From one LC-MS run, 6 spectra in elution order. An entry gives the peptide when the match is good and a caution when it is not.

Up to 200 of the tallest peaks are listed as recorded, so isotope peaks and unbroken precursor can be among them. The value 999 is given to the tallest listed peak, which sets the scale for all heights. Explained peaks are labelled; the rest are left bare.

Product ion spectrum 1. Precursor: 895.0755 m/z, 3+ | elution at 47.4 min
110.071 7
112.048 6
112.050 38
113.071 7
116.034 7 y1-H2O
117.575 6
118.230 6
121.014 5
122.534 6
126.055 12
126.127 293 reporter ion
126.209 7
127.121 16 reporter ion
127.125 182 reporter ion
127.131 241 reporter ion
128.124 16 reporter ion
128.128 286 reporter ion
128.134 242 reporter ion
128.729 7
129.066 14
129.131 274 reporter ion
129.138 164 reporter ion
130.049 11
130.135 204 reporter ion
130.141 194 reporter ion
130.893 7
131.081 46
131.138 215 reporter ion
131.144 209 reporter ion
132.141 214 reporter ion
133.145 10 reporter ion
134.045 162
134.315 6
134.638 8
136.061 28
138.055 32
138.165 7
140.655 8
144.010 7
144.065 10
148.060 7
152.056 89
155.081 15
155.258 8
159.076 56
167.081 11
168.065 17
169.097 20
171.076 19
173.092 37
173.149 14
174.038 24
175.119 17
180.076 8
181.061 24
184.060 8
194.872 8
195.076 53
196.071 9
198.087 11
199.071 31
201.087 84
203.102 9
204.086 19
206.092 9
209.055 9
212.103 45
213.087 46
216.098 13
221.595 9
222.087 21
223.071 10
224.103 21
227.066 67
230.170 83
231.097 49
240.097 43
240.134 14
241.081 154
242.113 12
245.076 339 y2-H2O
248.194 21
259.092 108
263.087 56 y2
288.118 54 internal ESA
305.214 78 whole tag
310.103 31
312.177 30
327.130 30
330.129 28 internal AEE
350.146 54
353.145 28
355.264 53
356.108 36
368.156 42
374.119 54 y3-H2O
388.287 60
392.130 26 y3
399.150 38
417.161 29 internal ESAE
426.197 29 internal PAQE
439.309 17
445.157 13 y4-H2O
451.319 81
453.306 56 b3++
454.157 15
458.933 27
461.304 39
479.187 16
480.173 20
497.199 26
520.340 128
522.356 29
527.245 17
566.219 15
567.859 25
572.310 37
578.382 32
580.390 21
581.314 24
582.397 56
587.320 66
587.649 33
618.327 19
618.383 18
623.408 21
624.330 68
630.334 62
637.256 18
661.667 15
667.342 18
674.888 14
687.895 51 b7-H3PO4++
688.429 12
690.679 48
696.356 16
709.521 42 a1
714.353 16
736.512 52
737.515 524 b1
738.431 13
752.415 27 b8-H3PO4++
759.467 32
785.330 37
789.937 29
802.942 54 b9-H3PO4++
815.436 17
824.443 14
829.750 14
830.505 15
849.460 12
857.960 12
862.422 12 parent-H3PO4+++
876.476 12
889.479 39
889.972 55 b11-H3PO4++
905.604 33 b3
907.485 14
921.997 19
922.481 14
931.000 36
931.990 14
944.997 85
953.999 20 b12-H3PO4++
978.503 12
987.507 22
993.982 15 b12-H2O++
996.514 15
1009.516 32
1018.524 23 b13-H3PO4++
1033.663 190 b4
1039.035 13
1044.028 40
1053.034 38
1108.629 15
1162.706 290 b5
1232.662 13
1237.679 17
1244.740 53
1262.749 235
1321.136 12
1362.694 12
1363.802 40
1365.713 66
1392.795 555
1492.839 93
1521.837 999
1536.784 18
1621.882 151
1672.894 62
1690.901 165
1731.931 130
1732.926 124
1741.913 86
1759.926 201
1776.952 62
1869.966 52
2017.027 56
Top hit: [+304.2071]-K[+304.2071]PAQET[+79.9663]EETSSQESAEED (prob. 0.50); alternatively [+304.2071]-K[+304.2071]PAQETEET[+79.9663]SSQESAEED (prob. 0.25); alternatively [+304.2071]-K[+304.2071]PAQETEETS[+79.9663]SQESAEED (prob. 0.15); alternatively [+304.2071]-K[+304.2071]PAQETEETSS[+79.9663]QESAEED (prob. 0.10)

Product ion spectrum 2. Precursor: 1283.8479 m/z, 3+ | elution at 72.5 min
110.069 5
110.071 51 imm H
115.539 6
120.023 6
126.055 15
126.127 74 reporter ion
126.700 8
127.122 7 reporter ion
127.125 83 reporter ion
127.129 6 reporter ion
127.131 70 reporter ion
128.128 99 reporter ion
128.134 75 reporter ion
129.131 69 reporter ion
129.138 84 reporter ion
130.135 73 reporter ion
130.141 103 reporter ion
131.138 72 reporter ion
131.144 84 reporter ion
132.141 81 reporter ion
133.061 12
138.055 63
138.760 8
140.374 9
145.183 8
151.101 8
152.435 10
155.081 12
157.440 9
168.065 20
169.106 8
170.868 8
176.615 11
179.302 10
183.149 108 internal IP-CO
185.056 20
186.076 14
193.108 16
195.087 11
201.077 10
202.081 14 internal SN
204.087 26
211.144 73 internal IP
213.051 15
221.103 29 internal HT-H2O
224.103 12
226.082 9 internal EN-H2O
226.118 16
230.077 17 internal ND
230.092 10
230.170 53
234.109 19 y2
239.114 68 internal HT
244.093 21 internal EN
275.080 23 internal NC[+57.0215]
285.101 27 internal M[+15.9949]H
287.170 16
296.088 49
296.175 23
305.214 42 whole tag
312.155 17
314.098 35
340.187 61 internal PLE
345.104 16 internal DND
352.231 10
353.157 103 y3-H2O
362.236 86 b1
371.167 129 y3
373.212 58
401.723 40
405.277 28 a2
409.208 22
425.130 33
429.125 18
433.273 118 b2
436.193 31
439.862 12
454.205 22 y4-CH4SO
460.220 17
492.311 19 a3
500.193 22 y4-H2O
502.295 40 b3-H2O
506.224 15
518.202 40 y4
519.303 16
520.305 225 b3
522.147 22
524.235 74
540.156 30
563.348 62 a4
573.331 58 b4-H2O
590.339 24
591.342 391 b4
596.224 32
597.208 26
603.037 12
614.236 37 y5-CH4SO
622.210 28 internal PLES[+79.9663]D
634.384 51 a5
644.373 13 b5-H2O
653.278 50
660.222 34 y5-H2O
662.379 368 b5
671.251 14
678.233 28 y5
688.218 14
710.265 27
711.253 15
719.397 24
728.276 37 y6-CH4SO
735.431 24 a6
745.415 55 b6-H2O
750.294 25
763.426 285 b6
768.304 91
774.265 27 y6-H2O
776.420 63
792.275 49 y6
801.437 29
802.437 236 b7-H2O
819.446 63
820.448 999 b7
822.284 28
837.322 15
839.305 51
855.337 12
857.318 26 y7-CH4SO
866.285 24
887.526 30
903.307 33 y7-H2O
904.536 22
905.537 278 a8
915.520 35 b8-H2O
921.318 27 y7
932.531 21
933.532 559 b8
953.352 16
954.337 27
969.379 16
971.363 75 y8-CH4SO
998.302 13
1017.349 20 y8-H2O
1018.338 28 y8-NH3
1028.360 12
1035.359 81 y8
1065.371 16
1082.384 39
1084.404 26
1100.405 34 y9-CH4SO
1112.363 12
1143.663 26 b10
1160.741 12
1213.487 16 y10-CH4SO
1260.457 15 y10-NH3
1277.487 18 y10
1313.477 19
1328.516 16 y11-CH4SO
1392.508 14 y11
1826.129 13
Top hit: [+304.2071]-GASAATGIPLES[+79.9663]DEDSNDNDNDLENENC[+57.0215]M[+15.9949]HTN (prob. 0.80); alternatively [+304.2071]-GASAATGIPLESDEDS[+79.9663]NDNDNDLENENC[+57.0215]M[+15.9949]HTN (prob. 0.15)

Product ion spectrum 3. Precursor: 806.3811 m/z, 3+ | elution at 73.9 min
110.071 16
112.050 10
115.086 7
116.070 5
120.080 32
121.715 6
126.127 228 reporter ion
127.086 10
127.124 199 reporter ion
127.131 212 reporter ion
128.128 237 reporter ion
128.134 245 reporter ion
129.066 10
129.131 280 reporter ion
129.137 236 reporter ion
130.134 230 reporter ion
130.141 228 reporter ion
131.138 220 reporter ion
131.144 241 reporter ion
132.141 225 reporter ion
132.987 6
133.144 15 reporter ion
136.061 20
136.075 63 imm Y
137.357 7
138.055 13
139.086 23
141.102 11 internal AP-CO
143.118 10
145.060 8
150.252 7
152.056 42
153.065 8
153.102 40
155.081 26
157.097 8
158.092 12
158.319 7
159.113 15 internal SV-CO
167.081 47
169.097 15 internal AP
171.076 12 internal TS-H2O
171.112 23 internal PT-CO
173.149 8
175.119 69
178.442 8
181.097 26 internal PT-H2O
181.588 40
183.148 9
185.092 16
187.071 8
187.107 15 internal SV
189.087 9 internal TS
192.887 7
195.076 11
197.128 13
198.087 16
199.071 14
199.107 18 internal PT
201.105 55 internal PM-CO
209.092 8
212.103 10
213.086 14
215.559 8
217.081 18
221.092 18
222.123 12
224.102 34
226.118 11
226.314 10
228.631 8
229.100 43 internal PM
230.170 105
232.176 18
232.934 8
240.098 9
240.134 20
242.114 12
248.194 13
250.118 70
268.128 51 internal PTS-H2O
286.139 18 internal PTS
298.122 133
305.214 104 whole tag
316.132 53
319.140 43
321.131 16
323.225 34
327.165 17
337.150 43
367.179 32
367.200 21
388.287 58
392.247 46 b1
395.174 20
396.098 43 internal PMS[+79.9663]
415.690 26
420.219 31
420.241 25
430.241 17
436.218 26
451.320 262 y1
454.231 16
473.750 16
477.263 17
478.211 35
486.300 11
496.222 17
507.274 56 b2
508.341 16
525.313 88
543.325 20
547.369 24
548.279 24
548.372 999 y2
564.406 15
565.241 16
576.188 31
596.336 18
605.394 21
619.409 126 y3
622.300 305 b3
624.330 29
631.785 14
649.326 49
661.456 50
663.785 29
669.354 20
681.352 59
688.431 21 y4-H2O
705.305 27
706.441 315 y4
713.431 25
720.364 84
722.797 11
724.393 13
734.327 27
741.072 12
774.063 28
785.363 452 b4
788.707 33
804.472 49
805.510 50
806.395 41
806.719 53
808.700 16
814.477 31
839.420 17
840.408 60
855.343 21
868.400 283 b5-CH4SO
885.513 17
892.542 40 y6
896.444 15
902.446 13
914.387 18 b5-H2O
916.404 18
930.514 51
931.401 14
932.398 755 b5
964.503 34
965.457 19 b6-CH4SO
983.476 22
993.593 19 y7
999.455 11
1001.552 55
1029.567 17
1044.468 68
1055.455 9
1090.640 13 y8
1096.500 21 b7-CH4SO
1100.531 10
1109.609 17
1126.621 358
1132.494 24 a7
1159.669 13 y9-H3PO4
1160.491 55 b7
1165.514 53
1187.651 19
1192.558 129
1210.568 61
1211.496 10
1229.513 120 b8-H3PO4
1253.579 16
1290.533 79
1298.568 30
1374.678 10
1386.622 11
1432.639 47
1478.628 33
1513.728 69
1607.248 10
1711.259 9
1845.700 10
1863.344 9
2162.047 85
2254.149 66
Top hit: [+304.2071]-SDDYM[+15.9949]PMS[+79.9663]PTSVSAPK[+304.2071] (prob. 0.98)
Elemental formula: C88[13C]14H164N19[15N]4O37PS2
Precursor mass error: +1.1 ppm

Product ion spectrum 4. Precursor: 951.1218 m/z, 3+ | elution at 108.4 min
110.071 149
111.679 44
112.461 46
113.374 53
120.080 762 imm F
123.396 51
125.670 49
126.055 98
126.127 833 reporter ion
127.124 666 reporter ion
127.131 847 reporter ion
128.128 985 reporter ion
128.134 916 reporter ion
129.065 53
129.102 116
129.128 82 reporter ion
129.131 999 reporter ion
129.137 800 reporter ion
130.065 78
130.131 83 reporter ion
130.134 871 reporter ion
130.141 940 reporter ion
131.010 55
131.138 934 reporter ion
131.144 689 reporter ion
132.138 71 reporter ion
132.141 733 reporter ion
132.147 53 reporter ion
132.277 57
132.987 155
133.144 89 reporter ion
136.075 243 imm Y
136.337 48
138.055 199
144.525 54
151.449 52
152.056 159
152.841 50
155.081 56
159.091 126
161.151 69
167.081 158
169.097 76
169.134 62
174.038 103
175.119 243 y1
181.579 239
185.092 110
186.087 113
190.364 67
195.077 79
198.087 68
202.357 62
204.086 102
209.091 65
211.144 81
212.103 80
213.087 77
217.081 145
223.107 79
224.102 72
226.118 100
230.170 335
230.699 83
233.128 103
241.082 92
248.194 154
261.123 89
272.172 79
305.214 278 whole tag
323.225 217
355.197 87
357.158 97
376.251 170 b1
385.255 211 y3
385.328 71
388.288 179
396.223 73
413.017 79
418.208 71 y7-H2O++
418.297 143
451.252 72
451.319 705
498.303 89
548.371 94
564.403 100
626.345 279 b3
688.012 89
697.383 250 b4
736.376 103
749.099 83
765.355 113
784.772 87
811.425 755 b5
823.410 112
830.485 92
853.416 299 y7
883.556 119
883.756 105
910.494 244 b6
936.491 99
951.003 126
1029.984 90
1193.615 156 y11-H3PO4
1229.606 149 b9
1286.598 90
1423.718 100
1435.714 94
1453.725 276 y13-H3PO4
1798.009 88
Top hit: [+304.2071]-ASYANVFGDAPYTSSYLTSS[+79.9663]PIR (prob. 0.60); alternatively [+304.2071]-ASYANVFGDAPYTSSYLTS[+79.9663]SPIR (prob. 0.20); alternatively [+304.2071]-ASYANVFGDAPYTSSYLT[+79.9663]SSPIR (prob. 0.05); alternatively [+304.2071]-ASYANVFGDAPYTSS[+79.9663]YLTSSPIR (prob. 0.05)

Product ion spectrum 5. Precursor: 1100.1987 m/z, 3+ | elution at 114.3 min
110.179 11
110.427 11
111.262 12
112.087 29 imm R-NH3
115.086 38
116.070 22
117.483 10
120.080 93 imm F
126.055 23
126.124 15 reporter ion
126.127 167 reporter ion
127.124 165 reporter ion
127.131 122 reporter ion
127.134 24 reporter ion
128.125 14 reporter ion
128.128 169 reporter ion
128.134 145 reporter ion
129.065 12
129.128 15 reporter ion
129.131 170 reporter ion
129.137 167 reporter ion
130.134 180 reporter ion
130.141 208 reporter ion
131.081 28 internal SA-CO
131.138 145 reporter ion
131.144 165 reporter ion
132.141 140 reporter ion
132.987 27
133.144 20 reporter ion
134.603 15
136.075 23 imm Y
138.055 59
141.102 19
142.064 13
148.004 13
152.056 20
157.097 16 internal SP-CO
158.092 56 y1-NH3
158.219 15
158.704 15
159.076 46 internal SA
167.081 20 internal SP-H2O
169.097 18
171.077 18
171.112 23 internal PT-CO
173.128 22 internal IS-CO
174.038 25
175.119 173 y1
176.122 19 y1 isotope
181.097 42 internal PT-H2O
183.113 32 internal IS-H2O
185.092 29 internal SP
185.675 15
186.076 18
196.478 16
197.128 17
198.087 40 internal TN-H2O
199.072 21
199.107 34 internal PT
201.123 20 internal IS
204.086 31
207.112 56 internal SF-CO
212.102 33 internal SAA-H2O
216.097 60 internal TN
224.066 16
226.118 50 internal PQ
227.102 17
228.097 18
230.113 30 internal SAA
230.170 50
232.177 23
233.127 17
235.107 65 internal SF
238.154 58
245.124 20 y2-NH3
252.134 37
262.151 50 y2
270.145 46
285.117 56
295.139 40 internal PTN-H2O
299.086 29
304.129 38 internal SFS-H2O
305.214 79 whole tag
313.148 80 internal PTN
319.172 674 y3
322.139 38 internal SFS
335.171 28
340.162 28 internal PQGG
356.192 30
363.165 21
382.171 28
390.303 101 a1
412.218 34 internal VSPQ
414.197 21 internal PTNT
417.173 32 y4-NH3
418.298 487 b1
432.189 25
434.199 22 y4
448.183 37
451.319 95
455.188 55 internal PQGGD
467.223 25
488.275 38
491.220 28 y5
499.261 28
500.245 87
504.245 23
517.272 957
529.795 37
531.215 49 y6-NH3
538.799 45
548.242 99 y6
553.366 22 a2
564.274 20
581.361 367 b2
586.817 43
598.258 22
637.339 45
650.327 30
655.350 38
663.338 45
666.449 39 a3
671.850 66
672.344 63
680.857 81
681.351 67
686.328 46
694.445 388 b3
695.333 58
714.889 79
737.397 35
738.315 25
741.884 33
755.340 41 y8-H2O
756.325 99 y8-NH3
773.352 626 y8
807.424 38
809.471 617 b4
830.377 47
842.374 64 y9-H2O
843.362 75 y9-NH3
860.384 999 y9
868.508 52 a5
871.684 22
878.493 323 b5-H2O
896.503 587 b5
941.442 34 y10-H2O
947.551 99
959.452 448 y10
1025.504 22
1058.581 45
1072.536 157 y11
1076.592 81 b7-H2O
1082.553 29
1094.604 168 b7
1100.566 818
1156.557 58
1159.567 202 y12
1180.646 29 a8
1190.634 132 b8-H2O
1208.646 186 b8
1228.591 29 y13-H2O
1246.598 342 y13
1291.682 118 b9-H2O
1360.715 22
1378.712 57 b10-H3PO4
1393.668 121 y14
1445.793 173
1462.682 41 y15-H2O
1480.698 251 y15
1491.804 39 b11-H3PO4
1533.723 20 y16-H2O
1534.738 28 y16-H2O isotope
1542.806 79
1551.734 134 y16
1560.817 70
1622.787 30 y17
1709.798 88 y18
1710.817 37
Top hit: [+304.2071]-IYIDSPTNTS[+79.9663]ISAASFSSLVSPQGGDGSR (prob. 0.65); alternatively [+304.2071]-IYIDSPTNT[+79.9663]SISAASFSSLVSPQGGDGSR (prob. 0.25)

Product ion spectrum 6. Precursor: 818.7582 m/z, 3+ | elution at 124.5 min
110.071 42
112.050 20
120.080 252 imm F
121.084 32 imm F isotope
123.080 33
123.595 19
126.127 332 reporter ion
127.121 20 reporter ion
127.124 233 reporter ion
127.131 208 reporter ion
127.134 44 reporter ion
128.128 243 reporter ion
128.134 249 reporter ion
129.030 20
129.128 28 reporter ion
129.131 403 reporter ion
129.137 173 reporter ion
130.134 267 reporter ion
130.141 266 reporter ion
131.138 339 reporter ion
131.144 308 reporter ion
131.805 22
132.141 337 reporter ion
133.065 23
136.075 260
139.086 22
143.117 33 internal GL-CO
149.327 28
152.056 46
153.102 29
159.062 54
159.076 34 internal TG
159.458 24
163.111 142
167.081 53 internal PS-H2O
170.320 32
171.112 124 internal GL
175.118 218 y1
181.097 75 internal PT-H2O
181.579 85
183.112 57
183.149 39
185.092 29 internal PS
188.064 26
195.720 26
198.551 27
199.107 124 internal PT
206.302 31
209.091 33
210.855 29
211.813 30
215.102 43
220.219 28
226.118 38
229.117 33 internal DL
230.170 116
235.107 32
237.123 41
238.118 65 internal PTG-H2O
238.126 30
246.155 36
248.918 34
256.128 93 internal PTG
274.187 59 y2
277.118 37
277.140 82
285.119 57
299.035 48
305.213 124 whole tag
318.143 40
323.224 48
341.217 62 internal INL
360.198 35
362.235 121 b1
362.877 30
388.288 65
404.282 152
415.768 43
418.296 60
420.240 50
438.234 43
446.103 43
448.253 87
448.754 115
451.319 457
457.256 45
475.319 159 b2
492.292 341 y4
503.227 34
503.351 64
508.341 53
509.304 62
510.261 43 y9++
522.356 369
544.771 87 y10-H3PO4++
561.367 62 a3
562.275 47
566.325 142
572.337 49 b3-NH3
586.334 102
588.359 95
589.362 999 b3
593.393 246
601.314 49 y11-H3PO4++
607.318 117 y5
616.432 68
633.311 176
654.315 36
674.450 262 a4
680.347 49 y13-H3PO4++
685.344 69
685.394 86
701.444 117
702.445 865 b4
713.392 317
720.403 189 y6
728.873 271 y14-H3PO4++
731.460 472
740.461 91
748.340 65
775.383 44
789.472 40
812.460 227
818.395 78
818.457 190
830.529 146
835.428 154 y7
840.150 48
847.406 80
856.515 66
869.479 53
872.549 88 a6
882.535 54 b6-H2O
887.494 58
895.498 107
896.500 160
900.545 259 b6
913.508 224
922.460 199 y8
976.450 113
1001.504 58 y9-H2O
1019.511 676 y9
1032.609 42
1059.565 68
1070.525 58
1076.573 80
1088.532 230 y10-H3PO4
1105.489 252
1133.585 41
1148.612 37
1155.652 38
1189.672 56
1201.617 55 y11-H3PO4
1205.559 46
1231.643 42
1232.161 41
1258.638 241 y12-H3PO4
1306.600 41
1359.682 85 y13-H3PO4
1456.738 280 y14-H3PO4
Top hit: [+304.2071]-GINLPTPTGLS[+79.9663]PSDLDAFVR (prob. 0.99)
Elemental formula: C100[13C]7H174N25[15N]2O36P
Precursor mass error: -0.0 ppm

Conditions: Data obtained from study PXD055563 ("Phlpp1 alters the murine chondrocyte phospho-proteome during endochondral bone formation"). Material from Mus musculus was analysed. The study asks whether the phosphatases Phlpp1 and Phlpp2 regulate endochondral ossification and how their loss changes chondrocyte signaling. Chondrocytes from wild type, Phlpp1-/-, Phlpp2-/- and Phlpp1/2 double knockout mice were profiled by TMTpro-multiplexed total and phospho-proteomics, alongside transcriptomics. Digestion enzyme: trypsin. Measurements were performed with Orbitrap Fusion Lumos as the instrument.